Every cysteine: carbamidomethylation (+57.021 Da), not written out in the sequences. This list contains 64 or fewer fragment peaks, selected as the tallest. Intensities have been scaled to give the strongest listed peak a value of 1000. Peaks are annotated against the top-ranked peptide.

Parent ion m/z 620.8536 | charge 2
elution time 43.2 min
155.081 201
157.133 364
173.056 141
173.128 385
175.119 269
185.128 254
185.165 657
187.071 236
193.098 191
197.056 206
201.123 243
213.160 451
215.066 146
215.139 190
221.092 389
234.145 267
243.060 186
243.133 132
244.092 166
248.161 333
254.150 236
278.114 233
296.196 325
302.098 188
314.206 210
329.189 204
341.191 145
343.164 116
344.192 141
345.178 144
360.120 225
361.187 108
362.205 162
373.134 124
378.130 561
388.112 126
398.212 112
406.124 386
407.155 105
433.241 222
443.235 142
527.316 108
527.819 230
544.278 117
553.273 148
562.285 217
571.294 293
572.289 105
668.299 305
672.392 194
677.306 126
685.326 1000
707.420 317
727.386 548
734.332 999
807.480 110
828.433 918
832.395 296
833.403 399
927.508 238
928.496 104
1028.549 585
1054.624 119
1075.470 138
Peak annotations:
| m/z | ion |
|---|---|
| 175.12 | y1 +R |
| 329.19 | y3 +PG |
| 443.24 | y4 +N |
| 571.29 | y5 +Q |
| 727.39 | y7 +GV |
| 828.43 | y8 +T |
| 927.51 | y9 +V |
| 1028.55 | y10 +T |
| 213.16 | b2 +LV |
| 314.21 | b3 +T |
| 296.20 | b3-H2O |
| 185.17 | a2 |
Leading candidate: LVTVTGVQNPGR
Confidence in the match: very strong, 99%
Alternatives: n/a
Mods: none
Molecular formula: C53H93N17O17
Calculated monoisotopic mass: 1239.6935 Da
Precursor error: -0.7 ppm
Bond coverage: 8 of 11
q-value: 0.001
Measured neutral mass: 1239.693 Da
Stretches of unproven order: L1-V2, G6-V7, P10-G11

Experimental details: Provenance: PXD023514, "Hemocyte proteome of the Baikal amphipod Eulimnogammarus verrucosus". Recorded for this sample: organism: Eulimnogammarus verrucosus; material: hemocytes. Protease: trypsin. The experiment used Q Exactive as its mass spectrometer.